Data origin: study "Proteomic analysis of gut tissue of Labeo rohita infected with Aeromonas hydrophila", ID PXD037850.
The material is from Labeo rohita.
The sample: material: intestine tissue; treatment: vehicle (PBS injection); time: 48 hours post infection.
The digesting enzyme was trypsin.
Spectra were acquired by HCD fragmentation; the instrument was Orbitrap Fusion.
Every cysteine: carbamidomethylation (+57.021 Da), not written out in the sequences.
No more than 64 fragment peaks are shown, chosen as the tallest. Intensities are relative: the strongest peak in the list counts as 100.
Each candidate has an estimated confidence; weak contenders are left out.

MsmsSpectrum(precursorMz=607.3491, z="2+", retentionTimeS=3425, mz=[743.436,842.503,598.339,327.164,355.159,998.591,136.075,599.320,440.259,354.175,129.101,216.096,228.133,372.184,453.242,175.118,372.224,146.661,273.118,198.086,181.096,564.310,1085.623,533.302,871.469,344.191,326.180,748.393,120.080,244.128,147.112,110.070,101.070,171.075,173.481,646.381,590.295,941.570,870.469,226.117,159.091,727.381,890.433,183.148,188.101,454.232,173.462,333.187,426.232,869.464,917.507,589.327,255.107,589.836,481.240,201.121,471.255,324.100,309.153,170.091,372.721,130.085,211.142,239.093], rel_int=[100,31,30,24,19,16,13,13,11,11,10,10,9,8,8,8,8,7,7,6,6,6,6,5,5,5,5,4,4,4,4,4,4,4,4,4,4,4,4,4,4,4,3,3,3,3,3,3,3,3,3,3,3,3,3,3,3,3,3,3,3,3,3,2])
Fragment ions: y1 175.118 | y3 333.187 | y5 533.302 | y6 646.381 | y7 743.436 | y7^2 372.224 | y8 842.503 | y9 941.570 | y10 998.591 | y11 1085.623 | b2 216.096 | b3 273.118 | b4 372.184 | b5 471.255 | b2-H2O 198.086 | b3-H2O 255.107 | b4-H2O 354.175 | b4-NH3 355.159 | b5-H2O 453.242 | b5-NH3 454.232 | a1 101.070 | a2 188.101 | a4 344.191 | precursor-H2O^2 598.339 | internal-PL-CO 183.148 | internal-LS 201.121 | internal-PL 211.142 | internal-SGV-H2O 226.117 | internal-SGV 244.128
Leading candidate: QSGVVPLSIGTR (confidence 0.99)
Mods: none
Theoretical neutral mass: 1212.6826 Da
Intensity explained: 63%
Bonds covered: 9 of 11
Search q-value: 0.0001
Precursor neutral mass: 1212.684 Da